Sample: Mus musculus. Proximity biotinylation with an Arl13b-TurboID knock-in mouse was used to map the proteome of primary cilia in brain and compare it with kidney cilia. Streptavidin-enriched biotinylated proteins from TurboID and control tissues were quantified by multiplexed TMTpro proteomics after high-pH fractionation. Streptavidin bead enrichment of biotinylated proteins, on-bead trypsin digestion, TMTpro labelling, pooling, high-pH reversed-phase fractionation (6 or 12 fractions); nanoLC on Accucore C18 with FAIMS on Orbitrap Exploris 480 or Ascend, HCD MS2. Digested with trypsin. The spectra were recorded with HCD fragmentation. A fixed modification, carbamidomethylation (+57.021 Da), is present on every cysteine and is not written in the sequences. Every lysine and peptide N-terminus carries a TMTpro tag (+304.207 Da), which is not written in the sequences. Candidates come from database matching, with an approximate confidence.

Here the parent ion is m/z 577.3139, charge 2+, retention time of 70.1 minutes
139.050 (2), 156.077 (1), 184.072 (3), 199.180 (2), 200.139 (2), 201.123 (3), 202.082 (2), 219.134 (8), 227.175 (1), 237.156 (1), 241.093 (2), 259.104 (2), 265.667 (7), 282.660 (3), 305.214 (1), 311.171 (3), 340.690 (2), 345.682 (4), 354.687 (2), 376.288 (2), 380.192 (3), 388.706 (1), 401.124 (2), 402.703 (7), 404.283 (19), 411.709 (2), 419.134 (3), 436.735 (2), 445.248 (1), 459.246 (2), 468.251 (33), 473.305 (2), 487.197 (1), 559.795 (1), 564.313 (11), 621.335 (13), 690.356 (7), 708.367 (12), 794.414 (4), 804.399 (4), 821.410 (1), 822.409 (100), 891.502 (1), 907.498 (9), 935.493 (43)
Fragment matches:
219.13: y2 +LS
404.28: b1 +V
564.31: b2 +C
621.34: b3 +G
708.37: b4 +S
822.41: b5 +N
935.49: b6 +L
201.12: y2-H2O
690.36: b4-H2O
804.40: b5-H2O
376.29: a1
794.41: a5
907.50: a6
184.07: int. SN-H2O
199.18: int. LL-CO
202.08: int. SN
227.18: int. LL
241.09: int. GSN-H2O
259.10: int. GSN
419.13: int. CGSN
305.21: cleaved tag
Likeliest peptide: VCGSNLLS
Match probability: 0.99
Alternatives: none in contention
Modified residues: only the fixed ones; Monoisotopic mass: 1152.6133 Da; Precursor mass error: -0.1 ppm; Explained intensity: 74%; Bond coverage: 6 of 7; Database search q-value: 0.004; Measured neutral mass: 1152.613 Da; Termini: one end was not made by the enzyme